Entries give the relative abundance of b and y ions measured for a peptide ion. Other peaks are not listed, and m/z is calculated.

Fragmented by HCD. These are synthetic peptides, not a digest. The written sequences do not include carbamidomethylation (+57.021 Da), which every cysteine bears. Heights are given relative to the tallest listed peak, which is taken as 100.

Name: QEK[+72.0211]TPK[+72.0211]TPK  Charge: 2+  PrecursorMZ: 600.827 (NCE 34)
642.382,100.0 <y5>;
244.166,46.9 <y2>;
743.430,37.3 <y6>;
345.213,21.7 <y3>;
943.546,18.4 <y7>;
258.108,10.2 <b2>;
147.113,8.1 <y1>;
458.225,6.8 <b3>;
545.329,5.9 <y4>;
321.695,4.7 <y5^2>;
1072.589,4.7 <y8>;
559.272,2.0 <b4>;
472.277,1.7 <y7^2>;
372.219,1.2 <y6^2>;
856.441,1.0 <b6>;
957.489,0.9 <b7>

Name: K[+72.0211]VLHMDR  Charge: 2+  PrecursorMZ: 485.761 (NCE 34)
671.329,100.0 <y5>;
558.245,54.4 <y4>;
175.119,33.2 <y1>;
421.186,29.2 <y3>;
770.398,26.8 <y6>;
279.626,23.4 <y4^2>;
300.192,19.4 <b2>;
336.168,15.5 <y5^2>;
290.146,7.1 <y2>;
413.276,5.9 <b3>;
385.703,5.7 <y6^2>;
796.402,2.6 <b6>;
550.335,2.0 <b4>;
681.375,0.6 <b5>

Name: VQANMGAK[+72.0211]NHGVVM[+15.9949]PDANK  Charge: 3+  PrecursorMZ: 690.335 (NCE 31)
544.273,100.0 <y5>;
228.134,87.1 <b2>;
147.113,74.7 <y1>;
921.435,60.6 <y17^2>;
763.366,46.6 <b14^2>;
763.375,46.6 <y14^2>;
889.445,35.1 <y8>;
562.269,25.7 <b10^2>;
299.171,22.2 <b3>;
885.917,22.0 <y16^2>;
332.193,19.2 <y3>;
261.156,18.7 <y2>;
413.214,18.1 <b4>;
590.780,14.2 <b11^2>;
1197.568,13.8 <y11>;
828.895,11.5 <y15^2>;
1083.525,8.1 <y10>;
699.346,8.0 <y12^2>;
790.376,6.2 <y7>;
493.740,5.7 <b9^2>;
986.472,5.4 <b9>;
904.925,5.3 <b17^2>;
1525.743,4.6 <y14>;
734.864,3.7 <y13^2>;
946.466,3.3 <y9>;
272.640,3.2 <y5^2>;
985.465,1.7 <y18^2>;
224.114,1.4 <y4^2>;
869.406,1.3 <b16^2>;
599.288,1.1 <y11^2>

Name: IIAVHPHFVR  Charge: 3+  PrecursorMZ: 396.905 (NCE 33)
655.367,100.0 <y5>;
175.119,20.6 <y1>;
558.315,16.2 <y4>;
421.256,12.9 <y3>;
792.426,12.4 <y6>;
328.187,7.5 <y5^2>;
396.717,7.0 <y6^2>;
279.661,6.2 <y4^2>;
481.770,4.8 <y8^2>;
227.175,3.8 <b2>;
891.495,3.7 <y7>;
274.187,2.6 <y2>;
538.312,1.7 <y9^2>;
962.532,1.5 <y8>;
446.251,1.2 <y7^2>

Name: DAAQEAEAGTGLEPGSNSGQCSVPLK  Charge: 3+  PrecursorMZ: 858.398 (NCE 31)
357.250,100.0 <y3>;
665.825,76.5 <y13^2>;
1330.642,46.6 <y13>;
147.113,37.5 <y1>;
187.071,26.6 <b2>;
258.108,22.2 <b3>;
715.289,19.7 <b7>;
515.210,17.7 <b5>;
260.197,16.6 <y2>;
786.326,14.8 <b8>;
1233.589,11.3 <y12>;
386.167,10.7 <b4>;
586.247,9.5 <b6>;
1089.536,8.4 <y10>;
843.348,8.1 <b9>;
831.439,7.8 <y7>;
730.346,7.6 <y14^2>;
975.493,7.1 <y9>;
1243.544,6.7 <b13>;
543.350,6.2 <y5>;
888.461,6.0 <y8>;
1176.568,5.8 <y11>;
1001.417,5.4 <b11>;
456.318,5.3 <y4>;
944.396,4.9 <b10>;
1484.650,3.0 <b16>;
545.271,3.0 <y10^2>;
815.399,2.0 <y16^2>;
894.433,2.0 <y18^2>;
1459.685,1.1 <y14>;
703.381,1.0 <y6>;
416.223,1.0 <y7^2>;
1114.501,0.4 <b12>

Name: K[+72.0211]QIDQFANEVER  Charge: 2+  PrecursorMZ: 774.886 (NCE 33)
1220.591,100.0 <y10>;
1107.506,87.1 <y9>;
175.119,86.9 <y1>;
329.182,73.1 <b2>;
557.293,43.9 <b4>;
864.421,41.8 <y7>;
992.480,41.4 <y8>;
717.353,33.9 <y6>;
442.266,21.1 <b3>;
646.315,15.5 <y5>;
1348.649,12.7 <y11>;
304.162,11.4 <y2>;
532.273,7.7 <y4>;
403.230,6.9 <y3>

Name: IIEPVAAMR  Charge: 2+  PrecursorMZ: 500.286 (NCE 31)
644.355,100.0 <y6>;
773.397,80.7 <y7>;
227.175,63.3 <b2>;
175.119,42.8 <y1>;
322.681,31.5 <y6^2>;
448.234,25.7 <y4>;
387.202,20.6 <y7^2>;
886.482,18.6 <y8>;
377.197,14.6 <y3>;
547.302,10.4 <y5>;
356.218,9.6 <b3>;
306.159,8.3 <y2>;
274.155,5.1 <y5^2>;
623.376,1.7 <b6>